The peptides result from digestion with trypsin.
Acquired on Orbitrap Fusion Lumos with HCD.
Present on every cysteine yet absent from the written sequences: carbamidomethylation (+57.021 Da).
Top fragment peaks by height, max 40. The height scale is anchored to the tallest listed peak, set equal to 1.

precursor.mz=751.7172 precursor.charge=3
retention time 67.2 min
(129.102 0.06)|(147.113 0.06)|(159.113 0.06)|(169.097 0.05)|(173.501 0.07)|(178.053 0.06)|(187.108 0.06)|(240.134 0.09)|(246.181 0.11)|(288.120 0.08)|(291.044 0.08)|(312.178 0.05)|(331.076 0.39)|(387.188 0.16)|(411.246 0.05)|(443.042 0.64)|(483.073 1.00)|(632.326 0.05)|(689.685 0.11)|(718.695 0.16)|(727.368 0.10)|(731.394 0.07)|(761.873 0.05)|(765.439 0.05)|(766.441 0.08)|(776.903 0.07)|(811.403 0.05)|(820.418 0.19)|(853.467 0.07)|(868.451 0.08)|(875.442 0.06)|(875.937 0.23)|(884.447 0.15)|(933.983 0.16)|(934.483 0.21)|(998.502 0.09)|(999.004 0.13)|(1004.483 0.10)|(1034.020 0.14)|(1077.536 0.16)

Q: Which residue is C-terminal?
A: Lysine (K).

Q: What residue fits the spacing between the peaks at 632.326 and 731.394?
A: It works out to 99.068, which fits valine (V) (residue mass 99.068).

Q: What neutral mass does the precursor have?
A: It comes to 2252.130 Da, via (m/z − 1.00728) × 3.

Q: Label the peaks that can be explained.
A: 147.11 = y_1, 246.18 = y_2, 632.33 = y_5, 731.39 = y_6, 868.45 = y_7, 727.37 = y_12++, 776.90 = y_13++, 820.42 = y_14++, 884.45 = y_15++, 933.98 = y_16++, 998.50 = y_17++, 1034.02 = y_18++, 689.69 = y_18+++, 1077.54 = y_19++, 718.70 = y_19+++, 187.11 = b_2, 387.19 = b_4, 761.87 = b_14++, 875.94 = b_16++, 1004.48 = b_18++, 129.10 = y_1-H2O, 875.44 = y_15-H2O++, 169.10 = b_2-H2O, 240.13 = b_3-H2O, 159.11 = a_2, 288.12 = int. SAE, 934.48 = y_16++ 13C, 999.00 = y_17++ 13C

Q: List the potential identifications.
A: VSAEVQSVKEEQAHVEQEVK (confidence 0.99)